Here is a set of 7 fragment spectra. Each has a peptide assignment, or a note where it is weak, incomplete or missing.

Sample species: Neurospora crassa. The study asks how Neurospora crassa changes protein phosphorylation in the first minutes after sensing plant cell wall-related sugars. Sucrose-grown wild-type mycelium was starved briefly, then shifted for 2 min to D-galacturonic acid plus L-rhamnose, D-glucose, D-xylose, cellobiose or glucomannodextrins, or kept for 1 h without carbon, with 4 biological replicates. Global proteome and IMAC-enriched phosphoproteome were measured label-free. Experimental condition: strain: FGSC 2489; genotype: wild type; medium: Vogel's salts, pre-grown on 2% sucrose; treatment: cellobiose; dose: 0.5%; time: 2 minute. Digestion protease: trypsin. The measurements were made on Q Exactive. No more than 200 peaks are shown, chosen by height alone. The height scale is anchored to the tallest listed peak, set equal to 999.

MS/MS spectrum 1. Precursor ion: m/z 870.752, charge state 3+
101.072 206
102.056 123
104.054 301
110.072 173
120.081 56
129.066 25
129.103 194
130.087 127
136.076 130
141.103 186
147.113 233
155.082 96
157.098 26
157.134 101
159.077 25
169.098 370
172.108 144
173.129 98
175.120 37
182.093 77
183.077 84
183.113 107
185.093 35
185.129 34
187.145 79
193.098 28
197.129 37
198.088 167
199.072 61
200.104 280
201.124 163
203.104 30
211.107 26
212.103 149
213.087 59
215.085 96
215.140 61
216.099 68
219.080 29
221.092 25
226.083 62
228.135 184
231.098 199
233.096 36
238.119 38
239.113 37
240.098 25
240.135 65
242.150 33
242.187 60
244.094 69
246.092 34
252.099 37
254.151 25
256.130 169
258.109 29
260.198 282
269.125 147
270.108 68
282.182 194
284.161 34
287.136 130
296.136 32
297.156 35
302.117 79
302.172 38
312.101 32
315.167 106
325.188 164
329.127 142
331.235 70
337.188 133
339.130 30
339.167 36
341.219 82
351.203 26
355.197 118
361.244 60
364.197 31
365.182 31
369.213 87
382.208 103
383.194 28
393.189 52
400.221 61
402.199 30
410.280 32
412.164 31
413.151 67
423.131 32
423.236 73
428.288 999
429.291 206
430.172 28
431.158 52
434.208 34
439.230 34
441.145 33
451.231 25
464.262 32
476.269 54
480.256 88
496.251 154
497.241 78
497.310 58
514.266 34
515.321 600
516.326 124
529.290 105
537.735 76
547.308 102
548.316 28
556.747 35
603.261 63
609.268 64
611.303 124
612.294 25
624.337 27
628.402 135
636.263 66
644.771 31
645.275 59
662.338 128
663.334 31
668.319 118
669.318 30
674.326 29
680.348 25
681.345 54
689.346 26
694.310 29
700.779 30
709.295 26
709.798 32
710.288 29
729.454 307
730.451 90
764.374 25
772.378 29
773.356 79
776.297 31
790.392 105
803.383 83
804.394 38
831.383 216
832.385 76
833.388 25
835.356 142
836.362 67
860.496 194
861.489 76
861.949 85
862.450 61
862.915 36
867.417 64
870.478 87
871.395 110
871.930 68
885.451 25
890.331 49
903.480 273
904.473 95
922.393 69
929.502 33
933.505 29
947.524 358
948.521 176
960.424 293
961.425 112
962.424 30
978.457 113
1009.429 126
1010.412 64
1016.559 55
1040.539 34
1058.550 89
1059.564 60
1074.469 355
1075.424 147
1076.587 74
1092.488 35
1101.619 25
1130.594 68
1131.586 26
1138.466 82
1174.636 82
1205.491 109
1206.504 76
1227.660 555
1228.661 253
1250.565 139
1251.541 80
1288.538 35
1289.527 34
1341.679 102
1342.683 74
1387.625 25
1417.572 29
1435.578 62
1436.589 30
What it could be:
1. AITHGMGYENMTEVQSMTISPALK at M+1 (98%)
Modified residues: none | Chemical formula: C111H181N29O37S3 | Calculated monoisotopic mass: 2608.2335 Da | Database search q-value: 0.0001 | Protein match: ATP-dependent RNA helicase cyt-19, mitochondrial (cyt-19, Q1K8F7) | Protein's organism: Neurospora crassa
Assignments:
428.29,y4
515.32,y5
169.10,int(PA)
947.52,y9
1074.47,b10
729.45,y7
104.05,imm. M
960.42,b9
260.20,y2
147.11,y1
831.38,b8
429.29,y4 M+1
101.07,imm. Q
231.10,int(TE)
129.10,y1-H2O
282.18,int(PAL)
860.50,y8
141.10,int(PA-CO)
228.14,int(VQ)
948.52,y9 M+1
110.07,imm. H
256.13,int(SPA)
198.09,int(QS-H2O)
201.12,int(IS)
628.40,y6
136.08,imm. Y
130.09,y1-NH3
611.30,b6
516.33,y5 M+1
102.06,imm. E
668.32,b7
961.43,b9 M+1
1205.49,b11
183.11,int(IS-H2O)
315.17,int(VQS)
529.29,y10-H2O++
157.13,a2
173.13,int(IS-CO)
215.09,int(MT-H2O)
730.45,y7 M+1
1058.55,y10-NH3
480.26,b5
369.21,int(ISPA)
803.38,a8
1174.64,y11
187.15,int(IT-CO)
832.39,b8 M+1
537.74,b10++
1206.50,b11 M+1
423.24,b4
331.24,y3
244.09,int(EN)
216.10,int(QS)
603.26,b11++
226.08,int(EN-H2O)
1435.58,b13
215.14,int(IT)
242.19,y2-H2O
213.09,int(TE-H2O)
645.28,b12-NH3++
497.31,y5-H2O
302.17,int(TIS)
238.12,int(SPA-H2O)
197.13,int(IT-H2O)
239.11,int(TH)
233.10,int(MT)
185.09,int(SP)
1288.54,b12-H2O
297.16,int(VQS-H2O)
185.13,b2
246.09,int(NM)
284.16,int(TIS-H2O)
929.50,y9-H2O
410.28,y4-H2O
709.80,b13-NH3++
296.14,int(THG)
644.77,b12-H2O++
962.42,b9 M+2
669.32,b7 M+1
203.10,int(TE-CO)
1436.59,b13 M+1
1417.57,b13-H2O
219.08,int(SM)
193.10,int(GY-CO)
157.10,int(SP-CO)
709.30,b13-H2O++
833.39,b8 M+2
221.09,int(GY)

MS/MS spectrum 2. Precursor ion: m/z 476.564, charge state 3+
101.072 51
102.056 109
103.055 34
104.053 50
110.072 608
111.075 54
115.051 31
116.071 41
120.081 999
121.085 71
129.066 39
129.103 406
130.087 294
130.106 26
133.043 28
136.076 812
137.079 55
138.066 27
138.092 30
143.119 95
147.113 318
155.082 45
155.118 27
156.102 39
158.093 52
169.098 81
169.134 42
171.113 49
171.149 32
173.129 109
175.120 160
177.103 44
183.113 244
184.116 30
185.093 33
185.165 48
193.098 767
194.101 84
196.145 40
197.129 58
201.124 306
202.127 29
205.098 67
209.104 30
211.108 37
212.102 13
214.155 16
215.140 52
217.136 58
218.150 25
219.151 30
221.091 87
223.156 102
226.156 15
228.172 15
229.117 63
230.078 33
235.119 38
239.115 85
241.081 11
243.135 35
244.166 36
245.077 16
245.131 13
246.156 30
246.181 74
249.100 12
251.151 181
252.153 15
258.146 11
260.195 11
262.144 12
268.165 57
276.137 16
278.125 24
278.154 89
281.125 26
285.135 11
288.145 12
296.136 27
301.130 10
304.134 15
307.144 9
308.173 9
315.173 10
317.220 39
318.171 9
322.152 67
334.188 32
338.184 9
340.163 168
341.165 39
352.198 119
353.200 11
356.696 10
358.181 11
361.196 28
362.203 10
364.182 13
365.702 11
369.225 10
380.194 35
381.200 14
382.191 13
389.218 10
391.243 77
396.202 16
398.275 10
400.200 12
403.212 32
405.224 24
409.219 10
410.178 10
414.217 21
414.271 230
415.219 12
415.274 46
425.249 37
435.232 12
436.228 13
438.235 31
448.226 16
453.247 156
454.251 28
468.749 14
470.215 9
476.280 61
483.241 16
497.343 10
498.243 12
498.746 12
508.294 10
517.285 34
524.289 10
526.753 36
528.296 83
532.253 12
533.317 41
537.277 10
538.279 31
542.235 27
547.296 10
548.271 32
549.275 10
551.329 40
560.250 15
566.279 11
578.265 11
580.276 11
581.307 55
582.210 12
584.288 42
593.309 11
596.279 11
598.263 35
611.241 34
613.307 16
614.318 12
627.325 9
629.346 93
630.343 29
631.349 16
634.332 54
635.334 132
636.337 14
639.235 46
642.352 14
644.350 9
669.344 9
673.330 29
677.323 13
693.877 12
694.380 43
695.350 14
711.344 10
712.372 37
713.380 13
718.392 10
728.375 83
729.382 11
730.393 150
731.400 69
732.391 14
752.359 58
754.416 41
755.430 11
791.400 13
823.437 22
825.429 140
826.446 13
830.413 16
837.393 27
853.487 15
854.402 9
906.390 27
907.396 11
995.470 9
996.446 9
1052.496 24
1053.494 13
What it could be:
1. EVFGGDEE[Methyl]HPAVK (80%)
2. EVFGGDE[Methyl]EHPAVK (10%)
Protein match: Sulfate adenylyltransferase (cys-11, Q7SE75) | Protein's organism: Neurospora crassa
Assignments, taking the likeliest candidate:
120.08,imm. F
110.07,imm. H
129.10,y1-H2O
147.11,y1
201.12,a2
130.09,y1-NH3
414.27,y4
102.06,a1
246.18,y2
121.09,imm. F M+1
229.12,b2
268.17,int(PAV)
111.08,imm. H M+1
415.27,y4 M+1
694.38,y6
551.33,y5
317.22,y3
211.11,b2-H2O
526.75,y10++
230.08,int(GGD)
403.21,y7-H2O++
202.13,a2 M+1
130.11,y1-H2O M+1
405.22,int(HPAV)
1052.50,y10
823.44,y7
228.17,y2-H2O
1053.49,y10 M+1
498.75,y9++ M+1
498.24,y9++
358.18,b3-H2O
995.47,y9

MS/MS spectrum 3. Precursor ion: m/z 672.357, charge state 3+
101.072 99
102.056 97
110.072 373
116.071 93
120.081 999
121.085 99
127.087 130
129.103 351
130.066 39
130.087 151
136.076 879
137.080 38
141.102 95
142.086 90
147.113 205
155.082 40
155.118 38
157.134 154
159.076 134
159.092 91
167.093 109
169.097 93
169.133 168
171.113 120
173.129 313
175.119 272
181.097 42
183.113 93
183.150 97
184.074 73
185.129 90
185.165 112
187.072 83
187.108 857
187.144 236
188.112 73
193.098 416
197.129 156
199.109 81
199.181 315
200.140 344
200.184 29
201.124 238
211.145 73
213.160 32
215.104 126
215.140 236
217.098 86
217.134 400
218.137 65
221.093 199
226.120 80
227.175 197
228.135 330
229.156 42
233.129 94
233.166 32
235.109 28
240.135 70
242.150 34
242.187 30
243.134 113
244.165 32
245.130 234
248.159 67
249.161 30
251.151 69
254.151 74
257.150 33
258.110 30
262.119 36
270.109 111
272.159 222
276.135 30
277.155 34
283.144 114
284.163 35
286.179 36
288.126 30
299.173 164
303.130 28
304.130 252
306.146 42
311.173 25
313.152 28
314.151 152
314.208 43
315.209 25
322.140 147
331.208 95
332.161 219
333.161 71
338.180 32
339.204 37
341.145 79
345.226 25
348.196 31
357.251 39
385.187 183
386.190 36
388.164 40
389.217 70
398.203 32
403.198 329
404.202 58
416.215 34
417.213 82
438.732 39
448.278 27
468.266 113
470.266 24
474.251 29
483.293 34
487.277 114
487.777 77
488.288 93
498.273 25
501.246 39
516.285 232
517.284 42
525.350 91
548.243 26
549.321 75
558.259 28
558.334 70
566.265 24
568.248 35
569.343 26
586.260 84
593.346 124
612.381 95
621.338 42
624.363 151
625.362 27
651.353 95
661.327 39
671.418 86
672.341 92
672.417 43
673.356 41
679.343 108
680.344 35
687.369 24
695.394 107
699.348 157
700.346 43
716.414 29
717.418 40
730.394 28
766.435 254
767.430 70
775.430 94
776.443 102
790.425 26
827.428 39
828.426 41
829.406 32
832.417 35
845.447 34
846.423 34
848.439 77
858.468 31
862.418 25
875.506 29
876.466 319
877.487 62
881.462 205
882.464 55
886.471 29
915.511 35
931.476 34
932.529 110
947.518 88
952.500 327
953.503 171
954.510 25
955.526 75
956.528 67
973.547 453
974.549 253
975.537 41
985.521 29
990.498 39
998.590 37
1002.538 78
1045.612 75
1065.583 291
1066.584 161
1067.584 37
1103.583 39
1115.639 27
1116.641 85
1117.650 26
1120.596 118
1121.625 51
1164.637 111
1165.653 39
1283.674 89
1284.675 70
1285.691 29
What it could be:
1. GYTLGSSALVLADAAGVHGVR at M+1 (99%)
Modified residues: none | Chemical formula: C88H144N26O28 | Calculated monoisotopic mass: 2013.0643 Da | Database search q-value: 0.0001 | Protein match: AP-3 adaptor complex subunit beta (NCU06569, Q7S9G9) | Protein's organism: Neurospora crassa
Assignments:
136.08,imm. Y
193.10,a2
110.07,imm. H
228.14,int(AGV)
952.50,y10
1065.58,y11
175.12,y1
766.44,y8
304.13,b3-H2O
272.16,int(TLG)
881.46,y9
221.09,b2
953.50,y10 M+1
299.17,int(AAGV)
1066.58,y11 M+1
624.36,y6
322.14,b3
468.27,y4
1164.64,y12
695.39,y7
331.21,y3
417.21,b4-H2O
226.12,y4-NH3++
254.15,int(TLG-H2O)
882.46,y9 M+1
137.08,imm. Y M+1
1067.58,y11 M+2
832.42,b9-H2O
931.48,b10-H2O
348.20,y7++
258.11,int(ADA)
303.13,int(GSSA)
625.36,y6 M+1
790.43,y17++
954.51,y10 M+2

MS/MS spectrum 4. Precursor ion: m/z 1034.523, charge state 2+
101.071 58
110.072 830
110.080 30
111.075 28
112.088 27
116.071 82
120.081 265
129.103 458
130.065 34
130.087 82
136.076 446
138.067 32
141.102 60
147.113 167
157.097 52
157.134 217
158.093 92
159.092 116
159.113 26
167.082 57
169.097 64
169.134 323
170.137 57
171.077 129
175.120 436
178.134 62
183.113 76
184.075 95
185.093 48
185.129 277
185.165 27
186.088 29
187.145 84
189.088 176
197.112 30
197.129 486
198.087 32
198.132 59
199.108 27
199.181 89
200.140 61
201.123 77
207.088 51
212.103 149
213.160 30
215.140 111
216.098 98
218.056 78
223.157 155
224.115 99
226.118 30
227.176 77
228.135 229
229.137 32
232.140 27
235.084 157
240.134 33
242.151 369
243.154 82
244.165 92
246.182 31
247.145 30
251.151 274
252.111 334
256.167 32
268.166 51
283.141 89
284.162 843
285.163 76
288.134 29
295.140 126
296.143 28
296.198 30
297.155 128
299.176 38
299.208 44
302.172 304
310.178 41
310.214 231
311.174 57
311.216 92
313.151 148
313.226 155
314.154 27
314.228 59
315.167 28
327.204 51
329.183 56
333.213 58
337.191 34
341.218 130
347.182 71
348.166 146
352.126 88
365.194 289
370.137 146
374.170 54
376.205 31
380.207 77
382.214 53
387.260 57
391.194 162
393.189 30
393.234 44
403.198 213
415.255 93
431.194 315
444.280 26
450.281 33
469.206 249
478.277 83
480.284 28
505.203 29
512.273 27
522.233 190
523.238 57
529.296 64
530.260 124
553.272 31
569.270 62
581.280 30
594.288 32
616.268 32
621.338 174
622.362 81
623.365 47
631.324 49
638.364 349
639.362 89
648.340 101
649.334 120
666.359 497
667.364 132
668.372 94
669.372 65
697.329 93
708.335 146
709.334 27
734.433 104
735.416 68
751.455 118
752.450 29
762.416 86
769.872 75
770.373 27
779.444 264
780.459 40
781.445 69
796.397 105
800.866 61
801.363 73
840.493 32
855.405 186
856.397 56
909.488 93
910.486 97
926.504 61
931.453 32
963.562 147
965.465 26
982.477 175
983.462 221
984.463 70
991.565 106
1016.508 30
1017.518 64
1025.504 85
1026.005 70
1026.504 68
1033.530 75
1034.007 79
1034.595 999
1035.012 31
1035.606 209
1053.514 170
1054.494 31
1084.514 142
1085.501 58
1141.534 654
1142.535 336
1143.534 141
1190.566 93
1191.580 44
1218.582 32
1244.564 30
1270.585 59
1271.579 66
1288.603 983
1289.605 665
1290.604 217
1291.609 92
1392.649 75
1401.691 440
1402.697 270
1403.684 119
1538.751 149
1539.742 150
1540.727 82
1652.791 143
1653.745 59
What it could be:
1. STLLNHLFGTQFSVMSER at M+1 (99%)
Modified residues: none | Chemical formula: C91H143N25O28S | Calculated monoisotopic mass: 2066.0255 Da | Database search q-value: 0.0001 | Protein match: Protein sey1 (sey1, Q9P5X6) | Protein's organism: Neurospora crassa
Assignments:
1288.60,y11
284.16,b3-H2O
110.07,imm. H
1289.61,y11 M+1
1141.53,y10
666.36,b6
197.13,int(TL-H2O)
1401.69,y12
175.12,y1
638.36,a6
1142.54,y10 M+1
252.11,int(NH)
302.17,b3
365.19,int(LNH)
251.15,int(HL)
1402.70,y12 M+1
120.08,imm. F
779.44,b7
228.14,int(LN)
983.46,y8
1290.60,y11 M+2
522.23,y4
855.41,y7
189.09,b2
391.19,y3
223.16,int(HL-CO)
1539.74,y13 M+1
1538.75,y13
708.34,y6
1652.79,y14
1084.51,y9
1143.53,y10 M+2
667.36,b6 M+1
341.22,int(LLN)
171.08,b2-H2O
649.33,b6-NH3
215.14,int(TL)
648.34,b6-H2O
224.12,int(NH-CO)
910.49,b8-NH3 M+1
668.37,b6 M+2
909.49,b8-NH3
415.26,b4
1291.61,y11 M+3
158.09,y1-NH3
639.36,a6 M+1
199.18,int(LL-CO)
762.42,b7-NH3
1025.50,precursor-NH3++
187.15,int(TL-CO)
478.28,int(LLNH)
227.18,int(LL)
285.16,b3-H2O M+1
769.87,y13++
1026.01,precursor-NH3++ M+1
984.46,y8 M+1
1026.50,precursor-NH3++ M+2
1271.58,y11-NH3
669.37,b6 M+3
529.30,b5
200.14,int(LN-CO)
926.50,b8
198.13,int(TL-H2O) M+1
1270.59,y11-H2O
101.07,imm. Q
387.26,a4
523.24,y4 M+1
374.17,y3-NH3
229.14,int(LN) M+1
505.20,y4-NH3
111.08,imm. H M+1
770.37,y13++ M+1
512.27,b5-NH3
709.33,y6 M+1
112.09,imm. R-NH3
965.47,y8-H2O

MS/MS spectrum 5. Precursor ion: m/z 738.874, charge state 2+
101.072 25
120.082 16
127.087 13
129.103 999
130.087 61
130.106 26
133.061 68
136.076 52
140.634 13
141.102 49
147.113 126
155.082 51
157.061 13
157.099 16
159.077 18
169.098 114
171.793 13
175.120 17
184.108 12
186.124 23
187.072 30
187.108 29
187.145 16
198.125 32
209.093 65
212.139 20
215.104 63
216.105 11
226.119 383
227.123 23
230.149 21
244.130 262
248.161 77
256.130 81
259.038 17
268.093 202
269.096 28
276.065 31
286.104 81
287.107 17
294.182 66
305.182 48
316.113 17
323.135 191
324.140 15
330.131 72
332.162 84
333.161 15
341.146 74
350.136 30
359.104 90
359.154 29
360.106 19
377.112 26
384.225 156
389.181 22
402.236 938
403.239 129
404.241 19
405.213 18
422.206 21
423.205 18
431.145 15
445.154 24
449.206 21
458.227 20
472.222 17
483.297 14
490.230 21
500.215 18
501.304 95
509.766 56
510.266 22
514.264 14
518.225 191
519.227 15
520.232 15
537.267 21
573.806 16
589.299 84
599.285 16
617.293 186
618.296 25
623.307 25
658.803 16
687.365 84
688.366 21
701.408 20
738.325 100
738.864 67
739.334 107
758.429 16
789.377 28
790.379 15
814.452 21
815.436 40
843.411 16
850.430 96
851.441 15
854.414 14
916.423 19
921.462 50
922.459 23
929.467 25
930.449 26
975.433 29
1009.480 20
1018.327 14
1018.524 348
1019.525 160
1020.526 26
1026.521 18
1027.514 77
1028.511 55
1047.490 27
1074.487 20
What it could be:
1. VDDKPAYGEVPGTK at M+1 (99%)
Modified residues: none | Chemical formula: C65H102N16O23 | Calculated monoisotopic mass: 1474.7304 Da | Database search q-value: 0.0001 | Protein match: Uncharacterized protein (NCU02809, Q7SEK5) | Protein's organism: Neurospora crassa
Assignments:
129.10,y1-H2O
402.24,y4
1018.52,y10
518.23,int(PAYGE)
617.29,int(PAYGEV)
1019.53,y10 M+1
384.23,y4-H2O
403.24,y4 M+1
147.11,y1
850.43,y8
501.30,y5
687.37,y7
332.16,int(PAY)
256.13,int(PGT)
248.16,y2
330.13,b3
215.10,b2
130.09,y1-NH3
509.77,y10++
136.08,imm. Y
921.46,y9
305.18,y3
350.14,int(YGE)
187.11,a2
975.43,b9
359.15,int(DDK)
789.38,b7
130.11,y1-H2O M+1
1020.53,y10 M+2
618.30,int(PAYGEV) M+1
922.46,y9 M+1
510.27,y10++ M+1
389.18,int(PAYG)
449.21,int(YGEV)
688.37,y7 M+1
230.15,y2-H2O
537.27,b5-H2O
458.23,b4
404.24,y4 M+2
573.81,y11++
790.38,b7 M+1
519.23,int(PAYGE) M+1
851.44,y8 M+1
483.30,y5-H2O
216.11,b2 M+1

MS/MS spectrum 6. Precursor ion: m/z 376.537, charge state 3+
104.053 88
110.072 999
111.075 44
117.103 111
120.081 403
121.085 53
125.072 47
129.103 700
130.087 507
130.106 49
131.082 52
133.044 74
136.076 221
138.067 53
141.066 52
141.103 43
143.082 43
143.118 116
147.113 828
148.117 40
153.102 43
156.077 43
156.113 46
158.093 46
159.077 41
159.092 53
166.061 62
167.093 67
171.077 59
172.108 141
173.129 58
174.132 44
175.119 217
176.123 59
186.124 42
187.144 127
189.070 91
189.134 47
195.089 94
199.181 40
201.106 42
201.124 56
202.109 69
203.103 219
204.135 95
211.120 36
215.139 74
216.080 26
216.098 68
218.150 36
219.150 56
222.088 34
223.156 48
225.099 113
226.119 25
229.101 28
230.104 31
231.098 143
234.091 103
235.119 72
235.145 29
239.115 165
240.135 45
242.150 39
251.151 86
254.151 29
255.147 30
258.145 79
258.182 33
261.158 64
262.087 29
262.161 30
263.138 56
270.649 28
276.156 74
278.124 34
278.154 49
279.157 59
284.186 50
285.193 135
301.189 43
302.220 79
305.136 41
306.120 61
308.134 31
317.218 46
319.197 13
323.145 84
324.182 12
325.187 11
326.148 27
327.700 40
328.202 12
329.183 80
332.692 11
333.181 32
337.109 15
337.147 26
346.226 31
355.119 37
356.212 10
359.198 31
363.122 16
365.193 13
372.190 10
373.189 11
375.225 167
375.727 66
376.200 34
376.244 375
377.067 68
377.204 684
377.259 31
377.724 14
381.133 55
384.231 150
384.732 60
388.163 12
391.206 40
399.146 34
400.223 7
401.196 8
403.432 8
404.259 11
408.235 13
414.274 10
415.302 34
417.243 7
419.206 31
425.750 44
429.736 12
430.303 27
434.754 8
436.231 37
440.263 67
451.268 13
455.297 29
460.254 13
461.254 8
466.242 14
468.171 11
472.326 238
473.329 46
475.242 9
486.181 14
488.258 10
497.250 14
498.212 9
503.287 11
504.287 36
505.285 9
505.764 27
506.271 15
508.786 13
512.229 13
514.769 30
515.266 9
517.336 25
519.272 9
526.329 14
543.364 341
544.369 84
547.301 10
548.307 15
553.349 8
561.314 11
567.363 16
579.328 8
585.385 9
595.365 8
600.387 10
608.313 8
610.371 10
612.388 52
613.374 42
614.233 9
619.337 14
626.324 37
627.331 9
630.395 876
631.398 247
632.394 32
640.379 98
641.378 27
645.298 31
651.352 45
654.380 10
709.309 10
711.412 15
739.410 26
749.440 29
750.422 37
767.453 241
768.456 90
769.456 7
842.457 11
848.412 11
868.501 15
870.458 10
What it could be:
1. VC[Carbamidomethyl]THSAGLIR[Methyl] (80%)
Assignments:
110.07,imm. H
630.40,y6
543.36,y5
631.40,y6 M+1
767.45,y7
472.33,y4
384.23,y7++
172.11,y1-NH3
285.19,y2-NH3
768.46,y7 M+1
544.37,y5 M+1
329.18,int(SAGL)
302.22,y2
133.04,imm. C(cam)
216.10,int(SAG)
384.73,y7++ M+1
381.13,int(C[Carbamidomethyl]TH-H2O)
612.39,y6-H2O
189.13,y1
473.33,y4 M+1
111.08,imm. H M+1
425.75,y8-H2O++
613.37,y6-NH3
242.15,int(AGL)
750.42,y7-NH3
415.30,y3
399.15,int(C[Carbamidomethyl]TH)
308.13,int(THS-H2O)
514.77,y9++
749.44,y7-H2O
455.30,y4-NH3
505.76,y9-H2O++
326.15,int(THS)
868.50,y8
486.18,int(C[Carbamidomethyl]THS)
498.21,b4
515.27,y9++ M+1
434.75,y8++
769.46,y7 M+2

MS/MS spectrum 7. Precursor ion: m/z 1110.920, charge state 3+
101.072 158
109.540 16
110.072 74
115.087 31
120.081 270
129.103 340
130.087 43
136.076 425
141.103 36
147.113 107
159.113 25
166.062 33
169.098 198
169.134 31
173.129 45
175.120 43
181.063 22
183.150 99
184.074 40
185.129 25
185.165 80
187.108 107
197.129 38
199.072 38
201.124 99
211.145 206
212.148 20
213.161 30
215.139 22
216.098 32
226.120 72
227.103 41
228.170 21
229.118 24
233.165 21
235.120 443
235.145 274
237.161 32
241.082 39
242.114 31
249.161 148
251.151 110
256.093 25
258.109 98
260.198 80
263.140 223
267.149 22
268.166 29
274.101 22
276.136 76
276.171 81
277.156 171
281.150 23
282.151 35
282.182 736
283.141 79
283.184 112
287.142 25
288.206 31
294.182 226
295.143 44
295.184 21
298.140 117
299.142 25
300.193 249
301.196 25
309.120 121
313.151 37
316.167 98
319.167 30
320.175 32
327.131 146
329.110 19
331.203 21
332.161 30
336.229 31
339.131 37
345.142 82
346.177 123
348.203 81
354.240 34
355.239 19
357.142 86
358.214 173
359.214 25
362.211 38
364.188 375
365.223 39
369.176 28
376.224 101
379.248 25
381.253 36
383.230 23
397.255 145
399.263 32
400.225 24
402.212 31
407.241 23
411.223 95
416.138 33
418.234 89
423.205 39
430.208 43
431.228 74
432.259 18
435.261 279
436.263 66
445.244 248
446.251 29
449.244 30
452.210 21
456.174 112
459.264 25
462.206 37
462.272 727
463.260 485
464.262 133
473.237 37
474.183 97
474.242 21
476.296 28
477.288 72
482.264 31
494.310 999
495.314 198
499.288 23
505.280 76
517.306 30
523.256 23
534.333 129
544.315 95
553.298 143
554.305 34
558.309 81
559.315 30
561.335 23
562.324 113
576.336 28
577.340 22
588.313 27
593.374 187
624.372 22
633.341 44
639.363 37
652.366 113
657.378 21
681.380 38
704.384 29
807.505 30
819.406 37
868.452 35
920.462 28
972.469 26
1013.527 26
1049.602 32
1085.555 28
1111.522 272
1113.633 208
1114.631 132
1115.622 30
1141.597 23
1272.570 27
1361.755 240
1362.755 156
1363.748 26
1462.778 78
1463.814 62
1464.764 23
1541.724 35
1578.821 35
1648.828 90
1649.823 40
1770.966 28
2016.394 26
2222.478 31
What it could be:
1. VSLYVIDGTTPLFFQADTPSQQNTIVPHLK at M+1 (90%)
Modified residues: none | Chemical formula: C153H237N37O46 | Calculated monoisotopic mass: 3328.7343 Da | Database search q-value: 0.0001 | Protein match: Translation machinery-associated protein 20 (NCU08678, Q7S8V7) | Protein's organism: Neurospora crassa
Assignments:
494.31,y4
282.18,b3-H2O
463.26,b4
136.08,imm. Y
364.19,int(SLY)
129.10,y1-H2O
435.26,a4
120.08,imm. F
300.19,b3
445.24,b4-H2O
1361.76,y12
169.10,b2-H2O
495.31,y4 M+1
593.37,y5
358.21,int(PLF)
101.07,imm. Q
1362.76,y12 M+1
397.26,y3
464.26,b4 M+1
534.33,a5
346.18,int(SLY-H2O)
562.32,b5
283.18,b3-H2O M+1
187.11,b2
147.11,y1
376.22,int(LYV)
544.32,b5-H2O
348.20,int(PHL)
260.20,y2
1462.78,y13
505.28,int(PLFF)
110.07,imm. H
477.29,y4-NH3
436.26,a4 M+1
633.34,int(PLFFQ)
295.14,int(PSQ-H2O)
130.09,y1-NH3
423.21,int(FFQ)
681.38,y12++
313.15,int(PSQ)
1049.60,y9
807.51,y7
446.25,b4-H2O M+1
476.30,y4-H2O
1363.75,y12 M+2
359.21,int(PLF) M+1
159.11,a2
256.09,int(DGT-H2O)
459.26,int(TPLF)
379.25,y3-H2O
301.20,b3 M+1
274.10,int(DGT)